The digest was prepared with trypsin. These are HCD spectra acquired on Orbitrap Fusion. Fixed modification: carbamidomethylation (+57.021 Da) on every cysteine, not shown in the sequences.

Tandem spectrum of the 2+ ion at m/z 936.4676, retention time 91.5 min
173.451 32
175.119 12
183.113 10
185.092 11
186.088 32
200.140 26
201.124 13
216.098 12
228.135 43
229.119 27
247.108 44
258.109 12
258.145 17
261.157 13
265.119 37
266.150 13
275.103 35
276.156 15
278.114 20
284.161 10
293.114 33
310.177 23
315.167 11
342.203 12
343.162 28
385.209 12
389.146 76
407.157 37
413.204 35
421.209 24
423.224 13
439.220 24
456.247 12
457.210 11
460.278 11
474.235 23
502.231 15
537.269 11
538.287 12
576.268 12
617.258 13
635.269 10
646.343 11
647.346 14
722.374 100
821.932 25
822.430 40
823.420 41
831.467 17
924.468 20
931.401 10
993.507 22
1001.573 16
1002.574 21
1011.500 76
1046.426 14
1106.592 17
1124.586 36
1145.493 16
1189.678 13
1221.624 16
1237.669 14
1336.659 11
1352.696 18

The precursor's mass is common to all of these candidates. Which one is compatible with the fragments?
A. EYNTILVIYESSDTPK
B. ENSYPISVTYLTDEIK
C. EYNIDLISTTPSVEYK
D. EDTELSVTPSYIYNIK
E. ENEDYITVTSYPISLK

Answer C: EYNIDLISTTPSVEYK.

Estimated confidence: 99%
Ion assignments: 183.113 IS-H2O internal | 185.092 PS internal | 200.140 NI-CO internal | 201.124 IS internal | 228.135 NI internal | 229.119 ID internal | 265.119 a(2) | 266.150 PSV-H2O internal | 275.103 b(2)-H2O | 278.114 YN internal | 284.161 PSV internal | 293.114 b(2) | 310.177 y(2) | 342.203 IDL internal | 343.162 NID internal | 385.209 TPSV internal | 389.146 b(3)-H2O | 407.157 b(3) | 413.204 PSVE internal | 421.209 y(3)-H2O | 439.220 y(3) | 456.247 NIDL internal | 502.231 b(4)-H2O | 538.287 y(4) | 576.268 PSVEY internal | 617.258 b(5)-H2O | 635.269 b(5) | 722.374 y(6) | 823.420 y(7) | 924.468 y(8) | 1011.500 y(9) | 1124.586 y(10) | 1237.669 y(11) | 1352.696 y(12)